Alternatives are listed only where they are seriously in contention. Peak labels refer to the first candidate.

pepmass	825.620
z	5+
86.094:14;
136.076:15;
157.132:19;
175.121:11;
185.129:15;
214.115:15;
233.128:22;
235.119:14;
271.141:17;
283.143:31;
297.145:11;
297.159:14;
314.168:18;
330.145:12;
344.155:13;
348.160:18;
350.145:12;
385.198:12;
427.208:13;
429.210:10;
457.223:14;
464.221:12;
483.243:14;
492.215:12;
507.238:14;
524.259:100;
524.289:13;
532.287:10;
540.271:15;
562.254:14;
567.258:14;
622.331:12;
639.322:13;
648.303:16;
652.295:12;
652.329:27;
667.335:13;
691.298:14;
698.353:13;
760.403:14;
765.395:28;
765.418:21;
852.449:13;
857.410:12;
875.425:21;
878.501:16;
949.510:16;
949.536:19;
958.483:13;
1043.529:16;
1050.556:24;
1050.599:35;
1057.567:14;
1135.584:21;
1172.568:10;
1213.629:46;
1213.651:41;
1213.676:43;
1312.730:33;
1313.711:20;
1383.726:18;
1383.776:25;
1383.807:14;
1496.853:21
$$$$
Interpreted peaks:
175.121 → y1
427.208 → y3
524.259 → y4
652.329 → y5
765.395 → y6
878.501 → y7
949.510 → y8
1050.556 → y9
1213.629 → y10
1383.726 → y12
1135.584 → y21++
185.129 → b2
314.168 → b3
532.287 → b5
760.403 → b7
875.425 → b8
507.238 → y4-NH3
857.410 → b8-H2O
157.132 → a2
271.141 → internal GVN
283.143 → internal PAN
297.159 → internal PAQ
350.145 → internal PHD
457.223 → internal WGVN
86.094 → imm(L/I)
136.076 → imm(Y)
Proposed sequence: ALEAFDLDPAQWGVNVQPYSGSPANLAVYTALLQPHDR
Probability correct: 90%
Modifications: none | Chemical formula: C187H279N49O57 | Matched intensity: 46% | Bond coverage: 16 of 37

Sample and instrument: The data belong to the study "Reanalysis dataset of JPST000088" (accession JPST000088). In terms of species, the sample is from Homo sapiens. Digestion: trypsin. Instrument: TripleTOF 5600.